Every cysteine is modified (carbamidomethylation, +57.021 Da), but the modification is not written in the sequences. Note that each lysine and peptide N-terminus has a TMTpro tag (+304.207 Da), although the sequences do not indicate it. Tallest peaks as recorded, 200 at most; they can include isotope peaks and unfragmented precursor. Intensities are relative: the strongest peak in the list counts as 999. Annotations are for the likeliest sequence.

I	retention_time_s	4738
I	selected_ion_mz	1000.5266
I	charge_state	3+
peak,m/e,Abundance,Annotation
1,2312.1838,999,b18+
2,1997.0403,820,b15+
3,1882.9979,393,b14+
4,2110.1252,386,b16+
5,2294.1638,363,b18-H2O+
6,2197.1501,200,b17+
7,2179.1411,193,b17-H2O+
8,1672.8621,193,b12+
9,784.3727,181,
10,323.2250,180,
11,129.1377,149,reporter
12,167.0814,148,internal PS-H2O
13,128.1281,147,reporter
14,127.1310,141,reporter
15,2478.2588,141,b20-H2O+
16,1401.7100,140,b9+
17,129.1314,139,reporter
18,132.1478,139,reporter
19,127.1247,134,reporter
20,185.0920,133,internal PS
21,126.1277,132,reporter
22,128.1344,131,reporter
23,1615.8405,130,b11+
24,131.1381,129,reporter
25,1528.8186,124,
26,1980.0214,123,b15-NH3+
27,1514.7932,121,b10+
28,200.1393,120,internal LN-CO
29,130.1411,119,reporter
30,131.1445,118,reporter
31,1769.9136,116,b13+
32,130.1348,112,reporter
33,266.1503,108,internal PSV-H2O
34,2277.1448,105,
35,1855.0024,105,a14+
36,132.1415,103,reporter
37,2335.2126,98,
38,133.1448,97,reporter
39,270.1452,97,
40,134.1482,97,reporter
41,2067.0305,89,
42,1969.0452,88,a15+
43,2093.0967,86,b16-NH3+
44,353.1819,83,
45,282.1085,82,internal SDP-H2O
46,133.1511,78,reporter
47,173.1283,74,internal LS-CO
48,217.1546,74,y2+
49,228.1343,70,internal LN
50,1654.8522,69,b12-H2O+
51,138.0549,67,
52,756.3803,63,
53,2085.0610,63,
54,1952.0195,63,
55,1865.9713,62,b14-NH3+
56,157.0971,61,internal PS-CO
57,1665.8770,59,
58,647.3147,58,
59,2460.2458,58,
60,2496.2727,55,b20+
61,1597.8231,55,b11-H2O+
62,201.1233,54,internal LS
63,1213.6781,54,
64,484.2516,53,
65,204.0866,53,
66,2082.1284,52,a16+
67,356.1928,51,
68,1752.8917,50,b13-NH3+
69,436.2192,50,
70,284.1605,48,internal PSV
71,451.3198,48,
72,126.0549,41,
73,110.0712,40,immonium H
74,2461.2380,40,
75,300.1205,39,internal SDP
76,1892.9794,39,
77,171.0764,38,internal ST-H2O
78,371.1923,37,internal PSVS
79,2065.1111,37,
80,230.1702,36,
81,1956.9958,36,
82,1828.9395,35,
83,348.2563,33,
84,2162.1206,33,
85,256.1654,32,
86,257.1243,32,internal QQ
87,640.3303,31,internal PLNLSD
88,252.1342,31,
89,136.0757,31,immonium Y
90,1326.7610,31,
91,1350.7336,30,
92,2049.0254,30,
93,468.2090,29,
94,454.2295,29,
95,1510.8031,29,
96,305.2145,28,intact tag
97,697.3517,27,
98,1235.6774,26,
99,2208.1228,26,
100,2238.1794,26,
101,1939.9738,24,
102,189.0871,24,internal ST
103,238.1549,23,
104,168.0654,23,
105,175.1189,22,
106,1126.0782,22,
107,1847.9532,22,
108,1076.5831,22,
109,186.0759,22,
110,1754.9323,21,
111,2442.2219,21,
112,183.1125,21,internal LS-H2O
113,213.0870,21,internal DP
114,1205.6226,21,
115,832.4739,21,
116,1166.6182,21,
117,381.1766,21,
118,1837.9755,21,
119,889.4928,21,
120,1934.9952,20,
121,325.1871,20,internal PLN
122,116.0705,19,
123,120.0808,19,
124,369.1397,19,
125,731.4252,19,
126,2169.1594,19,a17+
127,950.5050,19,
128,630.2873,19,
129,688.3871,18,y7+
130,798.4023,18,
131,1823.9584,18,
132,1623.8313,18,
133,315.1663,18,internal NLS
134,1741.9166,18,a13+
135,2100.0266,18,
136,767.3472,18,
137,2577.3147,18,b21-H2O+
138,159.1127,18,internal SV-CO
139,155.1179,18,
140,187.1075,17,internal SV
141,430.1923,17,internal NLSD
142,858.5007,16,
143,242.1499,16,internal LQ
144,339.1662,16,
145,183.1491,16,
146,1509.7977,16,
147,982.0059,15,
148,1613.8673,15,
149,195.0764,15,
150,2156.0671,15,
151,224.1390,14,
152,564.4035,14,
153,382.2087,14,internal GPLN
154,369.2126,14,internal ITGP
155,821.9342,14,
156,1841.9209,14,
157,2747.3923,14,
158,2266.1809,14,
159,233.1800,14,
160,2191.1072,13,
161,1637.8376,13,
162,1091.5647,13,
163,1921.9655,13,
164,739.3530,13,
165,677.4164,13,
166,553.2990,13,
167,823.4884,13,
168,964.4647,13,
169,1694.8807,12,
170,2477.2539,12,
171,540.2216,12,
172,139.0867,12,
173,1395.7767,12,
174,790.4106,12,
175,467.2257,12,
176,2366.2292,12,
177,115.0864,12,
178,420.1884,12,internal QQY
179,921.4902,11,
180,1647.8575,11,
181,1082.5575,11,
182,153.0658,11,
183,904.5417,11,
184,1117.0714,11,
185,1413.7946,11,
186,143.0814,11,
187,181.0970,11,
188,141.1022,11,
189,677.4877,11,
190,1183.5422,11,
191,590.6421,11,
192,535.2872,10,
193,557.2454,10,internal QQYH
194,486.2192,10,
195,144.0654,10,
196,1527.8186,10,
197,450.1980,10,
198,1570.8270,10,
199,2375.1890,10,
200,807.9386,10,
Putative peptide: NLQQYHPTDITGPLNLSDPSVSTVV - 99%
Modified residues: only the fixed ones; Error: +0.2 ppm; Matched intensity: 70%; Bonds covered: 12 of 24; Protein match: Isoform E of Glutamate receptor ionotropic, NMDA 1 (Grin1, P35439-5); Organism: Rattus norvegicus; Order taken from the database: N1-D9, P19-S20, V21-T23

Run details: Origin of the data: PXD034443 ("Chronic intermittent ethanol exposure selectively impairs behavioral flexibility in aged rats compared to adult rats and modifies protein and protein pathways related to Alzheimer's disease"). The biological material was derived from Rattus norvegicus. The sample: material: hippocampus; time: young adult (8 weeks old at start); tmt mix: ethanol gavage and water gavage rats; fraction: 24. Enzyme: trypsin. The mass spectrometer used for acquisition was Q Exactive HF.